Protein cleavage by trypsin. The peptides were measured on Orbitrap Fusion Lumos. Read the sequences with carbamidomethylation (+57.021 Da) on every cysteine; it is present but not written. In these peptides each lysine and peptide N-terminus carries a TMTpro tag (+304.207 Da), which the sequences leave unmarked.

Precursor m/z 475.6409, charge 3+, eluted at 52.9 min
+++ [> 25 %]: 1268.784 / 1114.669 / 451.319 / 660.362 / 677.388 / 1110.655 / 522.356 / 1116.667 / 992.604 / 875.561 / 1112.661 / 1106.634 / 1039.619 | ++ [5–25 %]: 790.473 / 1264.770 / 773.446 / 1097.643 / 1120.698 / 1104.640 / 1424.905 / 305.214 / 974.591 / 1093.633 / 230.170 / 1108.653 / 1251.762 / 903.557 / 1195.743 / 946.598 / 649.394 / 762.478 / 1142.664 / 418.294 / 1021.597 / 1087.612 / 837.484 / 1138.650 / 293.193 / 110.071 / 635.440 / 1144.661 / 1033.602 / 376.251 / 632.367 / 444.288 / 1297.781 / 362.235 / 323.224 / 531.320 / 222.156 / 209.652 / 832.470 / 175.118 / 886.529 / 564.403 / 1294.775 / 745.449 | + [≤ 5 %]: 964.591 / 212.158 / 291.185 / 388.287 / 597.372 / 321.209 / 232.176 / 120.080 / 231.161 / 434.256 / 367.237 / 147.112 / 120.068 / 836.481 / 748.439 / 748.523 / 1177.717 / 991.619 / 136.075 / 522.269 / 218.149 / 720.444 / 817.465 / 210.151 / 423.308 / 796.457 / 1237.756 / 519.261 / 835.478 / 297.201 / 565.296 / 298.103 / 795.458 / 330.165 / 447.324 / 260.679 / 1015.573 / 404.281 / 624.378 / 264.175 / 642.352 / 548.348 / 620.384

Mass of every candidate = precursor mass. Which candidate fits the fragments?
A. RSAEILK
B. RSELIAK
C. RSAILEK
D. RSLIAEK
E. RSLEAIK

Choice B (RSELIAK). Matched b and y ions: 7 for A, 11 for B, 5 for C, 5 for D and 8 for E.

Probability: 99%
Fragment ions: y1 (451.319), y2 (522.356), y3 (635.440), y4 (748.523), y5+++ (293.193), y6 (964.591), b1++ (231.161), b2 (548.348), b3 (677.388), b4 (790.473), b5 (903.557), b6 (974.591), b2-NH3 (531.320), b3-NH3 (660.362), b4-NH3 (773.446), b5-NH3 (886.529), a3 (649.394), a4 (762.478), a5 (875.561), a6 (946.598), precursor (1424.905), int. SEL (330.165), cleaved tag (305.214)